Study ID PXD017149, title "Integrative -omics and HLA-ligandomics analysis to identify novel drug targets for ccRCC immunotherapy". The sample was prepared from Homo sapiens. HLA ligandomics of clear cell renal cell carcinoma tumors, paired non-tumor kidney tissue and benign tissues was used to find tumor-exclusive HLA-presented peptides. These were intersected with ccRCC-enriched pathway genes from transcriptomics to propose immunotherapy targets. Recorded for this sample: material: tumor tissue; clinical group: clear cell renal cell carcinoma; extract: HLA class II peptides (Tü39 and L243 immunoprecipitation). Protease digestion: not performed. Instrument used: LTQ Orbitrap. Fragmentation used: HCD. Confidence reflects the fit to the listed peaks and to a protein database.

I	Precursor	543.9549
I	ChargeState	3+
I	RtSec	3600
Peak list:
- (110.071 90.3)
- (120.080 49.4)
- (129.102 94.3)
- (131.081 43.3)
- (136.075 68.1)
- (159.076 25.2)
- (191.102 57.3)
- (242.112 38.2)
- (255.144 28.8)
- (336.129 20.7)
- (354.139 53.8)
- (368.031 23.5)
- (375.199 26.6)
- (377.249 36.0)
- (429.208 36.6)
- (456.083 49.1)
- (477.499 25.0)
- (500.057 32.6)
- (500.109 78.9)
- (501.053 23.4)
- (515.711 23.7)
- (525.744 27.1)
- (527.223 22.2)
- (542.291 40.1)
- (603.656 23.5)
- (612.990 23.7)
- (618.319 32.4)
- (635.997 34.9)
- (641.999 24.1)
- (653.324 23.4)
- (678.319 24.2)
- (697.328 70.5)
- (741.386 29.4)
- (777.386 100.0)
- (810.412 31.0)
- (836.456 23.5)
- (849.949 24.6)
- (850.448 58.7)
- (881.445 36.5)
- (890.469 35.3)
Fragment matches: 191.102 y_2 +TA | 375.199 y_7^2 | 354.139 b_3 +DTH | 697.328 b_6 +PFV | 810.412 b_7 +I | 881.445 b_8 +A | 336.129 b_3-18 | 110.071 Imm-H | 120.080 Imm-F
Candidate: DTHPFVIAKTELSTA, 0.90
Modified residues: none; Calculated mass: 1628.8410 Da; Share of listed intensity explained: 27%; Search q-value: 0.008; Source protein: Versican core protein (VCAN, P13611); Stretches of unproven order: D1-H3, P4-V6, K9-S13, T14-A15
Looks chimeric with: YGTREAVIAQISSHV/3 at m/z 544.29, with 255.144 y_2 | 429.208 y_4 | 542.291 y_5 | 678.319 b_6 | 741.386 y_7 | 777.386 b_7 | 890.469 b_8